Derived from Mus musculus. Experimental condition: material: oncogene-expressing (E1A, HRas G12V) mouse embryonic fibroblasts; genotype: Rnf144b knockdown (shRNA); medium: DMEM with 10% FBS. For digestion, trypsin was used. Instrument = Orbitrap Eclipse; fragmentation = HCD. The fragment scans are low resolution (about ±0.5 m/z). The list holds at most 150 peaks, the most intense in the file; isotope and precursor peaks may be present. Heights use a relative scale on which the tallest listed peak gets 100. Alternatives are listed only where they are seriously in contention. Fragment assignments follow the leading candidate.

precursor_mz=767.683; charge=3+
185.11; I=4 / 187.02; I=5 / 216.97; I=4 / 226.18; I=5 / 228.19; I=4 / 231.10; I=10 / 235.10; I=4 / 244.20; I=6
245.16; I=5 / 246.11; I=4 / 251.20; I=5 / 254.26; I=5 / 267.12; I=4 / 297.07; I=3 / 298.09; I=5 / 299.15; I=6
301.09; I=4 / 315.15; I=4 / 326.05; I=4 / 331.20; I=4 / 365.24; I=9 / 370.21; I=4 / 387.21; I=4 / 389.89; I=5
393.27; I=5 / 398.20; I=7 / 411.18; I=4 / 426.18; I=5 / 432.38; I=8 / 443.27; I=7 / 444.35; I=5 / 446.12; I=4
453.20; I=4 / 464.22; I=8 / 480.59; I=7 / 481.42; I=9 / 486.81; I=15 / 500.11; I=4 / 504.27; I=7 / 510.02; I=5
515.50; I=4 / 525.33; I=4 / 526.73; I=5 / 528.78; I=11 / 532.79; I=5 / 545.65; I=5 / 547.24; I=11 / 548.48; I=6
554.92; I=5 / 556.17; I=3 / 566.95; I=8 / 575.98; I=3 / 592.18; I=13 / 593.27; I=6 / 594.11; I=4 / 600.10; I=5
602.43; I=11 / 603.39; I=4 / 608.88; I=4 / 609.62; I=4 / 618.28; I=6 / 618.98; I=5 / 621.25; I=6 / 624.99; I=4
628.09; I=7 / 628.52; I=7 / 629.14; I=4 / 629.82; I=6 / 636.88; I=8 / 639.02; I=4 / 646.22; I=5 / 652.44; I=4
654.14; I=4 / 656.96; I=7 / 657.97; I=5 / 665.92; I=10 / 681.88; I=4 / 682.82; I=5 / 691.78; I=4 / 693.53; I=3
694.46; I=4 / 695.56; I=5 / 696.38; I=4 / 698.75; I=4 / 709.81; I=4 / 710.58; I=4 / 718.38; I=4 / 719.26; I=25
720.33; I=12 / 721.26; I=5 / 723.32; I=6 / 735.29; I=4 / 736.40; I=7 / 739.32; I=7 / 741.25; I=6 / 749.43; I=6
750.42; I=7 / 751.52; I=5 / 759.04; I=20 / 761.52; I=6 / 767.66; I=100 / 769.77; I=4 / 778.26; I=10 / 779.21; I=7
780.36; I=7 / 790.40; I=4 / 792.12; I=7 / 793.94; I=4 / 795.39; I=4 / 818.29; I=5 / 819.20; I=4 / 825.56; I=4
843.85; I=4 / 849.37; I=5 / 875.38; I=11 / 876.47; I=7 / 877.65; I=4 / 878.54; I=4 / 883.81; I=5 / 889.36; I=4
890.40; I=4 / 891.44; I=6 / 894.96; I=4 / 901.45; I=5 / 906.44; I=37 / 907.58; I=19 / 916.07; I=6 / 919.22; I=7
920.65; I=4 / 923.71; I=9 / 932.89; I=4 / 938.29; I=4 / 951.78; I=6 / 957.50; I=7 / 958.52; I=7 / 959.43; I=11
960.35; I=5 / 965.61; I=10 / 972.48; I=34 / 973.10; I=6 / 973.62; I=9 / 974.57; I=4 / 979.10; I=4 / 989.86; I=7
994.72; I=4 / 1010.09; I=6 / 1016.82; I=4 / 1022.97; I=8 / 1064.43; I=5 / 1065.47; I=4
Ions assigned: b3 298.09 | b4 411.18 | y10^2+ 486.81 | y5 547.24 | y11^2+ 566.95 | y6 618.28 | b6 621.25 | y7 719.26 | y7 13C 720.33 | b7 736.40 | y8 818.29 | y9 875.38 | y9 13C 876.47 | y10 972.48
ID: EPALPLDSDSGSC(cam)PGVTAN(deam)GEAR
Match confidence: 98%
Other candidates: none
Mods: carbamidomethylation on C13 and deamidation on N19
Chemical formula: C93H149N27O39S
Backbone bonds with an ion: 11 of 22
Protein: Rho guanine nucleotide exchange factor 2 (Arhgef2, Q60875)
Position in protein: 683-705
Taxon: Mus musculus